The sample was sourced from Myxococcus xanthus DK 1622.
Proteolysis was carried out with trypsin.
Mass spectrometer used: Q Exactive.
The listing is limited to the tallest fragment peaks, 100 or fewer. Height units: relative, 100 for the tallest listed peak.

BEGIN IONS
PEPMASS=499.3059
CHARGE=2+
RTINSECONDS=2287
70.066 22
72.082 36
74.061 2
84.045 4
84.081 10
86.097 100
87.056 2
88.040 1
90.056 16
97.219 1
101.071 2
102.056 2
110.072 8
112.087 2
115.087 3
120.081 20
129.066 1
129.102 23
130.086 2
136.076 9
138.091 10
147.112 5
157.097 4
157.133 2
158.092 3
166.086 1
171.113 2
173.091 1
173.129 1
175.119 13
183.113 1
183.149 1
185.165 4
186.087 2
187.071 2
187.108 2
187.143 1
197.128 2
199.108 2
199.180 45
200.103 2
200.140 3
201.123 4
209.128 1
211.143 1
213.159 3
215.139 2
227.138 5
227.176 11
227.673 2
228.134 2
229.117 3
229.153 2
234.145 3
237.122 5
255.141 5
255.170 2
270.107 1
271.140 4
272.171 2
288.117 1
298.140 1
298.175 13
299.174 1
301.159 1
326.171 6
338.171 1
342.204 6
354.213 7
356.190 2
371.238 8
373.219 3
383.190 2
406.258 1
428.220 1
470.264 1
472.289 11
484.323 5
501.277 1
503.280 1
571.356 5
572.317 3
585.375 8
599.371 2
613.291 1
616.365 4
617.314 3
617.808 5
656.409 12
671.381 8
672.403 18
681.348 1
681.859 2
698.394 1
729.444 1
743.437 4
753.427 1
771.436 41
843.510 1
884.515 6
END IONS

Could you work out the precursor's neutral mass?
Using (m/z − 1.00728) × 2, the mass is 996.597 Da.

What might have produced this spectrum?
LLDATLPVR [99%]

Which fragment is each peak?
mz,ion
70.066,P immonium
72.082,V immonium
74.061,T immonium
86.097,L/I immonium
88.040,D immonium
112.087,R-17 immonium
158.092,y1-17
173.091,internal AT
175.119,y1
183.149,internal LP-28
187.071,internal DA
187.143,internal TL-28
197.128,internal PV
199.180,a2
201.123,internal LD-28
211.143,internal LP
215.139,internal TL
227.176,b2
229.117,internal LD
270.107,internal DAT-18
288.117,internal DAT
342.204,b3
354.213,y3-17
371.238,y3
484.323,y4
585.375,y5
656.409,y6
753.427,y7-18
771.436,y7
884.515,y8

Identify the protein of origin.
Patatin-like phospholipase family protein (MXAN_1969, Q1DAW9), residues 142 to 150.

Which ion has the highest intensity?
For m/z 86.097, the assignment is L/I immonium: the immonium ion of leucine or isoleucine.